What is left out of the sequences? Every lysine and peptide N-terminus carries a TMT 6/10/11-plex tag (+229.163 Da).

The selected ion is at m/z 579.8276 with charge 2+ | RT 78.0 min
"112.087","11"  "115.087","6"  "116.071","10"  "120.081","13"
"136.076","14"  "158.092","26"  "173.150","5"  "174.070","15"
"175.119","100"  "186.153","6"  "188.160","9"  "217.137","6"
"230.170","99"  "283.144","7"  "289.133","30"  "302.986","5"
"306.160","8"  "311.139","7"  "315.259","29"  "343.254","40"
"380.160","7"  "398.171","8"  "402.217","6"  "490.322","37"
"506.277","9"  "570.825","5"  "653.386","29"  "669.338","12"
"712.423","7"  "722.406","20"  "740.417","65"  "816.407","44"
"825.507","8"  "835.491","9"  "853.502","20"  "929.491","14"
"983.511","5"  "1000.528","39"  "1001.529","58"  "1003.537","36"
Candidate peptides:
1. IFYSLMR - 99%
PTMs: only the fixed ones
Elemental formula: C52[13C]4H88N11[15N]O12S
Calculated mass: 1157.6470 Da
Matched intensity: 76%
Protein: Epoxide hydrolase 1 (EPHX1, A0A9L0TSG4)
Position in protein: 392-398
Neutral mass: 1157.641 Da
Ion assignments: 175.119 y1, 230.170 tag ion, 740.417 b4, 816.407 y6, 343.254 b1, 490.322 b2, 289.133 y2-NH3, 653.386 b3, 315.259 a1, 158.092 y1-NH3, 853.502 b5, 722.406 b4-H2O, 136.076 Imm-Y, 120.081 Imm-F, 669.338 y5, 112.087 Imm-R-NH3, 506.277 y4, 835.491 b5-H2O, 306.160 y2, 398.171 int FYS, 825.507 a5, 283.144 int FY-CO, 712.423 a4, 380.160 int FYS-H2O, 311.139 int FY, 402.217 y3-NH3, 570.825 prec-H2O(2+)

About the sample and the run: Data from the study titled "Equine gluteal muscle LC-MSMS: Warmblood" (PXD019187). Sample organism: Equus caballus. Conditions of this sample: strain: Warmblood; material: gluteus medius muscle; mixed groups: myofibrillar myopathy and control horses in one TMT10 set; extract: RIPA buffer protein extract, tryptic peptides. The sample was digested using trypsin. The mass spectrometer was Q Exactive HF.